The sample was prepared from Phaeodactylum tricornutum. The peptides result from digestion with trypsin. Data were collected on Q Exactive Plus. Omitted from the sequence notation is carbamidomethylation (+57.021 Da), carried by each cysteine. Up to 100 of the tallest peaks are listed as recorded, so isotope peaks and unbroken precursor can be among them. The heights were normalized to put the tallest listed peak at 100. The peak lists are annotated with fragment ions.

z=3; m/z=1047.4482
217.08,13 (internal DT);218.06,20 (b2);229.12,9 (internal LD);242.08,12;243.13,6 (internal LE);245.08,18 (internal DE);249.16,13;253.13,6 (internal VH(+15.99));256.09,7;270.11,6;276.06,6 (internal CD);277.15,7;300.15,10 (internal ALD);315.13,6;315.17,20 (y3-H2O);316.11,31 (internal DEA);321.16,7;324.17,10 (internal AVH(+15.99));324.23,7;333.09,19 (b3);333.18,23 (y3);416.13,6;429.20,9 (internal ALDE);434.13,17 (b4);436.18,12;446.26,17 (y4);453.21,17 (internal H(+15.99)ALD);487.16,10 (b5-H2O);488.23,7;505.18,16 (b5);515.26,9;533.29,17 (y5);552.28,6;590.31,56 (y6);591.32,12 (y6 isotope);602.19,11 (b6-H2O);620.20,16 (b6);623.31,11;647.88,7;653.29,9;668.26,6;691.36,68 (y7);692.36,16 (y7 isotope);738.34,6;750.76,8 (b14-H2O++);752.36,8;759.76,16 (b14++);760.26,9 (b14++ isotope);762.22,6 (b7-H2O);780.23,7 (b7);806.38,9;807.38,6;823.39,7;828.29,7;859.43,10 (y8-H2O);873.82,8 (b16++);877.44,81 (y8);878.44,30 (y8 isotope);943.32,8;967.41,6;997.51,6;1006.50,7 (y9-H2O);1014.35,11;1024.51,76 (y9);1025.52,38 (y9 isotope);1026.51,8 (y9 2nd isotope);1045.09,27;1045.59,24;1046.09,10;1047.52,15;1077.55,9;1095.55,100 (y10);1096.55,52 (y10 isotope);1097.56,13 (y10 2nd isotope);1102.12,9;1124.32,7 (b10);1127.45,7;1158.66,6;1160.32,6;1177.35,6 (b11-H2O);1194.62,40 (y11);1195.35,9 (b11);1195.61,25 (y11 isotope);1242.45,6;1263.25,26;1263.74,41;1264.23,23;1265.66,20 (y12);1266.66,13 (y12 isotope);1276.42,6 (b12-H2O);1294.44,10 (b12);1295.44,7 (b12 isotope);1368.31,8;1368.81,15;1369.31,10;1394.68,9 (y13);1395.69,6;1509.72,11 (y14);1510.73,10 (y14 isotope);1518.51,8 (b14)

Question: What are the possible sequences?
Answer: GCDTADCNDDAVH(+15.99)ALDEAVAFWTGSLEGK (90%)

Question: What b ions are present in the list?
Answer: b2, b3, b4, b5, b6, b7, b10, b11, b12, b14 and b16.

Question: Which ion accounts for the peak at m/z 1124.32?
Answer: m/z 1124.32: b10, the first 10 residues (GCDTADCNDD), charge 1+.

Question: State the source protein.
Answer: Iron starvation induced protein (ISIP2A, B7FYL2), residues 282 to 310.